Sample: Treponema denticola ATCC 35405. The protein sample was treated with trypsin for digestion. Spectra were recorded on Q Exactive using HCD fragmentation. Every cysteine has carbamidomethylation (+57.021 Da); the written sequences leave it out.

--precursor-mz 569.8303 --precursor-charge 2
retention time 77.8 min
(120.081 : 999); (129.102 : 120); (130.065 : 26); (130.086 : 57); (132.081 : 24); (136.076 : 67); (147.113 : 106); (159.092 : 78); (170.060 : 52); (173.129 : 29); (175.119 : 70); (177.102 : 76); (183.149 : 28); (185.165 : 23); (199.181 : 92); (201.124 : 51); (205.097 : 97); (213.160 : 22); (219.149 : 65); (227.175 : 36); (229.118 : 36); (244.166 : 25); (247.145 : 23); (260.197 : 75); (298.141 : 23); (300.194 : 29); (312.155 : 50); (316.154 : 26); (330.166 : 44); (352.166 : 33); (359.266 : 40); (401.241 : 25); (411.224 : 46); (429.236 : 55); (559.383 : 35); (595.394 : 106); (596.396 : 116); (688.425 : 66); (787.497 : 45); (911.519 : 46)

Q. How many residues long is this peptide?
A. Peptide length = 10 residues.

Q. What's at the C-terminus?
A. Lysine, K.

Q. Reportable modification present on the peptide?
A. None to report.

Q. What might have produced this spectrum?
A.
* FGFVESLVLK (prob. 99%)

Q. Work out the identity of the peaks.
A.
120.081,imm(F)
129.102,y(1)-H2O
130.086,y(1)-NH3
147.113,y(1)
173.129,SL-CO internal
177.102,a(2)
185.165,LV-CO internal
201.124,SL internal
205.097,b(2)
213.160,LV internal
219.149,FV-CO internal
229.118,VE internal
247.145,FV internal
260.197,y(2)
300.194,SLV internal
312.155,ESL-H2O internal
330.166,ESL internal
352.166,b(3)
359.266,y(3)
429.236,VESL internal
559.383,y(5)
688.425,y(6)
787.497,y(7)

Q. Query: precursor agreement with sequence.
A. The mass error is +2.3 ppm, as the calculated m/z is 569.8290.

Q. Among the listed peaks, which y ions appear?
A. y1, y2, y3, y5, y6 and y7.

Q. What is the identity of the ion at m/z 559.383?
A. Peak at m/z 559.383, assigned y(5): the last 5 residues (SLVLK), charge 1+.

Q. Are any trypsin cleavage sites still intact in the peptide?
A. It has none.